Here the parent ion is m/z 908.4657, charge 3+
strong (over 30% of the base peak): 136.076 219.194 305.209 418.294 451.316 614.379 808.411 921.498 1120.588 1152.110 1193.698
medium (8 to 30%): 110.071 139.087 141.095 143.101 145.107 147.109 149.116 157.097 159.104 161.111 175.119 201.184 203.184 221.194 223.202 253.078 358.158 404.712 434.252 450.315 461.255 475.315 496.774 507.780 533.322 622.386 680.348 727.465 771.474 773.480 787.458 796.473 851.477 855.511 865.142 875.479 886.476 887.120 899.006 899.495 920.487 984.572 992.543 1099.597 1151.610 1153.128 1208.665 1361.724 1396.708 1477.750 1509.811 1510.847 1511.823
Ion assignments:
  451.316 y1+
  614.379 y2+
  727.465 y3+
  855.511 y4+
  984.572 y5+
  1099.597 y6+
  434.252 b1+
  533.322 b2+
  680.348 b3+
  808.411 b5+
  921.498 b6+
  992.543 b7+
  1120.588 b8+
  1477.750 b11+
  358.158 internal LED
  136.076 Imm-Y
  305.209 tag ion
Rank 1: (itraq8)-EVM(ox)AGIAQLEDFDEQLYK(itraq8) (99%)
Modified residues: an iTRAQ 8-plex tag on the N-terminus, oxidation on M3 and an iTRAQ 8-plex tag on K18
Chemical formula: C107[13C]14H191N27[15N]2O39S
Calculated monoisotopic mass: 2722.3985 Da
Precursor mass error: -8.5 ppm
Explained intensity: 33%
Bonds covered: 14 of 17
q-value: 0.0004
Species: Phaeodactylum tricornutum
Measured neutral mass: 2722.375 Da
Order not fixed by the main ion series: A4-G5, L9-D11

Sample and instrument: Sample organism: Phaeodactylum tricornutum. The sample: material: cells. Enzyme used for proteolysis: trypsin. Spectrometer: LTQ Orbitrap Velos.